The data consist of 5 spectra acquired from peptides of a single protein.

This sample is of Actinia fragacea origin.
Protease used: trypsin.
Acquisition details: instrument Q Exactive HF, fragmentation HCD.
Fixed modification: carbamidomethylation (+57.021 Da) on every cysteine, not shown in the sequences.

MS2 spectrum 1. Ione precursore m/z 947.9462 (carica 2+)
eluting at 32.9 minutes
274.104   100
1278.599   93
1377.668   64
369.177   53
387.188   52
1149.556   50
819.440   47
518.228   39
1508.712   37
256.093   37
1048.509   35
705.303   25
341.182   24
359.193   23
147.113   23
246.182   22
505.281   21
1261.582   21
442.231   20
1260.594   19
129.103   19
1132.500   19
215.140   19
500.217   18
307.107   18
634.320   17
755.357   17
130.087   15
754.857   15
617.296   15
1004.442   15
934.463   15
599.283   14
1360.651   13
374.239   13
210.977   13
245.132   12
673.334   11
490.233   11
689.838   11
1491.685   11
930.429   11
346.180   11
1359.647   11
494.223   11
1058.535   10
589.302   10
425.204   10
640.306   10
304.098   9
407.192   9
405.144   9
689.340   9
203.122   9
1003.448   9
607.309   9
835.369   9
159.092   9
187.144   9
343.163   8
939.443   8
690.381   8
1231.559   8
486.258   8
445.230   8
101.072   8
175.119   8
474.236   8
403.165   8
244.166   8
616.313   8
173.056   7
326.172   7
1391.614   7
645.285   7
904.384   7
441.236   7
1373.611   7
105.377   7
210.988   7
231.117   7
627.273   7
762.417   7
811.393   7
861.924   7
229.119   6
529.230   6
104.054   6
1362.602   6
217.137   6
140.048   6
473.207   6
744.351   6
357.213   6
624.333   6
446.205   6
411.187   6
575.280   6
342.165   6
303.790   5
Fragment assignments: 147.11 is y1 | 246.18 is y2 | 374.24 is y3 | 505.28 is y4 | 634.32 is y5 | 762.42 is y6 | 819.44 is y7 | 934.46 is y8 | 1048.51 is y9 | 1149.56 is y10 | 575.28 is y10++ | 1278.60 is y11 | 1377.67 is y12 | 689.34 is y12++ | 1508.71 is y13 | 754.86 is y13++ | 811.39 is y14++ | 861.92 is y15++ | 173.06 is b2 | 274.10 is b3 | 387.19 is b4 | 518.23 is b5 | 617.30 is b6 | 1261.58 is b12 | 129.10 is y1-H2O | 130.09 is y1-NH3 | 357.21 is y3-NH3 | 616.31 is y5-H2O | 1260.59 is y11-H2O | 1359.65 is y12-H2O | 1360.65 is y12-NH3 | 1491.69 is y13-NH3 | 256.09 is b3-H2O | 369.18 is b4-H2O | 500.22 is b5-H2O | 599.28 is b6-H2O | 359.19 is a4 | 490.23 is a5 | 589.30 is a6 | 939.44 is prec-NH3++ | 187.14 is int(TL-CO) | 203.12 is int(MV-CO) | 215.14 is int(TL) | 217.14 is int(LM-CO) | 229.12 is int(VE) | 231.12 is int(MV) | 245.13 is int(LM) | 346.18 is int(TLM) | 446.21 is int(GKEM) | 101.07 is Imm-Q | 104.05 is Imm-M | 689.84 is y12++ M+1 | 755.36 is y13++ M+1
First choice: GDTLMVETNDGKEMQVK (prob. 99%)

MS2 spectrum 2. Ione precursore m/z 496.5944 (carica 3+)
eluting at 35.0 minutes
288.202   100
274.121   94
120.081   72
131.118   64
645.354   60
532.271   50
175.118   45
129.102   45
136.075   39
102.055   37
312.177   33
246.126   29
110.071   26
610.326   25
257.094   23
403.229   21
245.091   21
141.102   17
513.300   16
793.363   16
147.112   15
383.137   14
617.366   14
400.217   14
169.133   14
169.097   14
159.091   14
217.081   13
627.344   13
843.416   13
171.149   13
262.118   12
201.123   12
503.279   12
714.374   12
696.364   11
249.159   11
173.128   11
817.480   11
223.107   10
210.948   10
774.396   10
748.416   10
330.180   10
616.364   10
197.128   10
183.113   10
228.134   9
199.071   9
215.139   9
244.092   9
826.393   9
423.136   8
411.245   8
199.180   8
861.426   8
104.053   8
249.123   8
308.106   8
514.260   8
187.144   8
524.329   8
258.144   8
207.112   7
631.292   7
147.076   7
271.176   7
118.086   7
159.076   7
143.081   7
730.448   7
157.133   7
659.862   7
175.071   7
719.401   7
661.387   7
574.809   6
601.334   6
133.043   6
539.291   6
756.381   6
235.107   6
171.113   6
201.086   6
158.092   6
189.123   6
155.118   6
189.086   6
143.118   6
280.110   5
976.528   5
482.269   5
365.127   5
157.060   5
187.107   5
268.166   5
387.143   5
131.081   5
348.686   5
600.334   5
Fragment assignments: 175.12 is y1 | 288.20 is y2 | 403.23 is y3 | 532.27 is y4 | 645.35 is y5 | 774.40 is y6 | 861.43 is y7 | 271.18 is b3 | 400.22 is b4 | 513.30 is b5 | 627.34 is b6 | 714.37 is b7 | 843.42 is b8 | 158.09 is y1-NH3 | 514.26 is y4-H2O | 756.38 is y6-H2O | 183.11 is b2-NH3 | 696.36 is b7-H2O | 348.69 is b7-H2O++ | 826.39 is b8-NH3 | 102.06 is Imm-E
First choice: KAAELNSELEDLR (prob. 99%)

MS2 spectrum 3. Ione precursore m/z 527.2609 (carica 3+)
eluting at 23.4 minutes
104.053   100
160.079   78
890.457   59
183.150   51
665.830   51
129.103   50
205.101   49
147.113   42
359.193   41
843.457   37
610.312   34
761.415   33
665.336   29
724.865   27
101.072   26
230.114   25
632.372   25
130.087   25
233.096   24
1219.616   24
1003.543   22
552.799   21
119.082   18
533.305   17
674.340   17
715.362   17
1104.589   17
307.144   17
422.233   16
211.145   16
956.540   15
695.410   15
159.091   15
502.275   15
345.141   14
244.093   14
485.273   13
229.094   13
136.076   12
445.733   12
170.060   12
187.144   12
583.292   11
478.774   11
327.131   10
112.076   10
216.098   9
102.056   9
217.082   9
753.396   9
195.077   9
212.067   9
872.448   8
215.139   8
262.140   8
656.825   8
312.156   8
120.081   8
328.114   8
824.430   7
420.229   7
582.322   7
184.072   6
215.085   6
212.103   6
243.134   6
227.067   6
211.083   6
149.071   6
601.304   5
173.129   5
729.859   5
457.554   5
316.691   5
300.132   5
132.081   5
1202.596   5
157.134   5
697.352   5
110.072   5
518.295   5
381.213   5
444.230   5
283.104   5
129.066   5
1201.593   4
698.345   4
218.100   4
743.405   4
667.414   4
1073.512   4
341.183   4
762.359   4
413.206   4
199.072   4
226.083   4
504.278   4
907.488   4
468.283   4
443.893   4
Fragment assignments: 147.11 is y1 | 533.31 is y4 | 632.37 is y5 | 316.69 is y5++ | 761.42 is y6 | 381.21 is y6++ | 890.46 is y7 | 445.73 is y7++ | 1003.54 is y8 | 502.28 is y8++ | 1104.59 is y9 | 552.80 is y9++ | 1219.62 is y10 | 610.31 is y10++ | 674.34 is y11++ | 724.87 is y12++ | 233.10 is b2 | 129.10 is y1-H2O | 130.09 is y1-NH3 | 359.19 is y3-H2O | 743.41 is y6-H2O | 872.45 is y7-H2O | 1202.60 is y10-NH3 | 601.30 is y10-H2O++ | 665.34 is y11-H2O++ | 665.83 is y11-NH3++ | 215.09 is b2-H2O | 205.10 is a2 | 187.14 is int(TL-CO) | 199.07 is int(DT-H2O) | 212.10 is int(TQ-H2O) | 215.14 is int(TL) | 216.10 is int(QD-CO) | 217.08 is int(DT) | 230.11 is int(TQ) | 243.13 is int(LE) | 244.09 is int(QD) | 327.13 is int(TQD-H2O) | 345.14 is int(TQD) | 101.07 is Imm-Q | 102.06 is Imm-E | 104.05 is Imm-M
First choice: MTQDTLEEVRTEK (prob. 99%)

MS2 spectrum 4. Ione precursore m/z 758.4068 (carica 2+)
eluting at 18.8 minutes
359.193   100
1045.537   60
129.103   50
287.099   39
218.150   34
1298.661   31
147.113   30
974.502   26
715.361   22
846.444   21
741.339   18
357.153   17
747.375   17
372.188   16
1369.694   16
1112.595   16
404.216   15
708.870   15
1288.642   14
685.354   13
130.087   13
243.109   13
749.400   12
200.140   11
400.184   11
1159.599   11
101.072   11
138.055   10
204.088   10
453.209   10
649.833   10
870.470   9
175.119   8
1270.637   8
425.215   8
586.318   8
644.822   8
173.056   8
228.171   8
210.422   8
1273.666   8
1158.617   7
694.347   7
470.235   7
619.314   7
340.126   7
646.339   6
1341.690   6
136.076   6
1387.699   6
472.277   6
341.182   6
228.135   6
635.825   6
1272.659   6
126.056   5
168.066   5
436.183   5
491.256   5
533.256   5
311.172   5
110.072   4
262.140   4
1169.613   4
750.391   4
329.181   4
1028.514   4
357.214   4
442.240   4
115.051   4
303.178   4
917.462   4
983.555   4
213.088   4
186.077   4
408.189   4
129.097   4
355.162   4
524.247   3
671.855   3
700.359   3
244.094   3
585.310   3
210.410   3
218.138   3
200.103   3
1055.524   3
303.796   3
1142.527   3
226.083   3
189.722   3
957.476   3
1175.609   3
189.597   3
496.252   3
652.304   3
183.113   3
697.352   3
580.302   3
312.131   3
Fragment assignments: 147.11 is y1 | 218.15 is y2 | 404.22 is y4 | 533.26 is y5 | 646.34 is y6 | 917.46 is y8 | 1159.60 is y10 | 580.30 is y10++ | 1288.64 is y11 | 644.82 is y11++ | 708.87 is y12++ | 228.17 is b2 | 357.21 is b3 | 870.47 is b7 | 983.56 is b8 | 1112.60 is b9 | 1169.61 is b10 | 585.31 is b10++ | 1298.66 is b11 | 649.83 is b11++ | 1369.69 is b12 | 685.35 is b12++ | 129.10 is y1-H2O | 130.09 is y1-NH3 | 200.14 is y2-H2O | 329.18 is y3-H2O | 372.19 is y7-H2O++ | 1028.51 is y9-H2O | 1270.64 is y11-H2O | 635.83 is y11-H2O++ | 700.36 is y12-NH3++ | 749.40 is prec-H2O++
First choice: VKELERDLEGEAK (prob. 99%)
Another precursor seems to contribute: GGQNIAQVQQSTGAR, 2+, precursor 757.89. Ions: 115.05 is b2 | 175.12 is y1 | 243.11 is b3 | 303.18 is y3 | 357.15 is b4 | 470.24 is b5 | 491.26 is y5 | 619.31 is y6 | 747.38 is y7 | 846.44 is y8 | 974.50 is y9 | 1045.54 is y10 | 1158.62 is y11 | 1272.66 is y12

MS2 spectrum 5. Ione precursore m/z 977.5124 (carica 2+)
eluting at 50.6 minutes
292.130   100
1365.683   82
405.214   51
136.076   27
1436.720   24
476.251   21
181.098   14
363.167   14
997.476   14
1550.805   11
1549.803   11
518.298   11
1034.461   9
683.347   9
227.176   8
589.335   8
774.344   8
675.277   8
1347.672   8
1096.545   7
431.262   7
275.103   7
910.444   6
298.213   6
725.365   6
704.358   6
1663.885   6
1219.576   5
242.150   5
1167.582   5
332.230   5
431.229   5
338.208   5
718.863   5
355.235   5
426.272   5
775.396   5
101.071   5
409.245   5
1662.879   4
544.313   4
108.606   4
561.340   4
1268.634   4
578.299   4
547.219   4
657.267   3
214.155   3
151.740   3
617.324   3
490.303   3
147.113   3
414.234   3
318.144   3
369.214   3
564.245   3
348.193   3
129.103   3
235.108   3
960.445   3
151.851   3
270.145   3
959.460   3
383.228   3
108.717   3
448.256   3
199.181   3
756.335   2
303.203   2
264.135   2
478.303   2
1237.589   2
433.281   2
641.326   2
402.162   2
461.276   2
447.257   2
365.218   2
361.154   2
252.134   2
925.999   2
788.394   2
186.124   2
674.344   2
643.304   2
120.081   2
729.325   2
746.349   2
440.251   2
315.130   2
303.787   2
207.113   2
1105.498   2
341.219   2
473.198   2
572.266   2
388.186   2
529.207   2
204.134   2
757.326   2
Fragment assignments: 147.11 is y1 | 332.23 is y3 | 447.26 is y4 | 578.30 is y5 | 725.37 is y6 | 910.44 is y8 | 997.48 is y9 | 1096.55 is y10 | 1167.58 is y11 | 1268.63 is y12 | 1365.68 is y13 | 683.35 is y13++ | 1436.72 is y14 | 718.86 is y14++ | 1549.80 is y15 | 1662.88 is y16 | 292.13 is b2 | 405.21 is b3 | 518.30 is b4 | 589.34 is b5 | 129.10 is y1-H2O | 1347.67 is y13-H2O | 674.34 is y13-H2O++ | 275.10 is b2-NH3 | 388.19 is b3-NH3 | 264.14 is a2 | 490.30 is a4 | 561.34 is a5 | 186.12 is int(GK) | 199.18 is int(IL-CO) | 214.16 is int(QI-CO) | 227.18 is int(IL) | 242.15 is int(QI) | 252.13 is int(APT-H2O) | 270.15 is int(APT) | 298.21 is int(ILA) | 355.24 is int(QIL) | 369.21 is int(PTAV) | 383.23 is int(LAPT) | 426.27 is int(QILA) | 101.07 is Imm-Q | 120.08 is Imm-F | 136.08 is Imm-Y | 1550.81 is y15 M+1 | 1663.89 is y16 M+1
First choice: YQILAPTAVSGQFMDGKK (prob. 98%)

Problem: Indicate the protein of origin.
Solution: Myosin heavy chain, striated muscle-like isoform X1 (LOC116299520, A0A6P8IE54, Actinia tenebrosa).